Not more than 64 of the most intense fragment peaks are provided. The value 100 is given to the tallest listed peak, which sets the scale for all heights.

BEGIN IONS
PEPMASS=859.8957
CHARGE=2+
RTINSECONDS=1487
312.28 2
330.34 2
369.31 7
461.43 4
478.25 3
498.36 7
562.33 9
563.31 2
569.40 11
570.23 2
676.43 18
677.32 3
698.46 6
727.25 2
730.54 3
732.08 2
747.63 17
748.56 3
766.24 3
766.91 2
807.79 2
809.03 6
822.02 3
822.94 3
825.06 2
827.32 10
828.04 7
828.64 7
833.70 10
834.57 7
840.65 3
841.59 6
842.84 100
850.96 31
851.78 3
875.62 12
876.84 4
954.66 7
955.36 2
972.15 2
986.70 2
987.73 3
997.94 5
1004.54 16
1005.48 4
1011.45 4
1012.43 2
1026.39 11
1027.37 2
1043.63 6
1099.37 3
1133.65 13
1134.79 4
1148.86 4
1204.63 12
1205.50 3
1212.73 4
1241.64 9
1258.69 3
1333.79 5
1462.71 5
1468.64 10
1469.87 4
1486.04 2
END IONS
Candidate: (cam)-QAEEAEEQANTNLSK (0.40); QAE(cam)EAEEQANTNLSK (0.15); QAEE(cam)AEEQANTNLSK (0.05); none of these (0.40)
Observed mass: 1717.777 Da
Fragment matches for the first candidate: 330.34 -> y3-17, 369.31 -> b3-17, 461.43 -> y4, 498.36 -> b4-17, 562.33 -> y5, 563.31 -> y5 isotope, 569.40 -> b5-17, 570.23 -> b5-17 isotope, 676.43 -> y6, 677.32 -> y6 isotope, 698.46 -> b6-17, 730.54 -> y7-17, 732.08 -> y13^2+, 747.63 -> y7, 748.56 -> y7 isotope, 827.32 -> b7-17, 850.96 -> prec-18^2+, 875.62 -> y8, 955.36 -> b8-17, 1004.54 -> y9, 1005.48 -> y9 isotope, 1026.39 -> b9-17, 1027.37 -> b9-17 isotope, 1043.63 -> b9, 1133.65 -> y10, 1134.79 -> y10 isotope, 1204.63 -> y11, 1205.50 -> y11 isotope, 1241.64 -> b11-17, 1258.69 -> b11, 1333.79 -> y12, 1462.71 -> y13, 1468.64 -> b13-17

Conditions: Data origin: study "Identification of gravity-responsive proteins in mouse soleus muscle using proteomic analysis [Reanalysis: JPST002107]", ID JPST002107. The sample was prepared from Mus musculus. Recorded for this sample: strain: C57BL/6J; material: soleus muscle; treatment: hindlimb unloading. Peptides were produced with trypsin as the protease. The instrument in this experiment was LTQ Orbitrap Elite. Fragment m/z values are accurate only to about 0.5.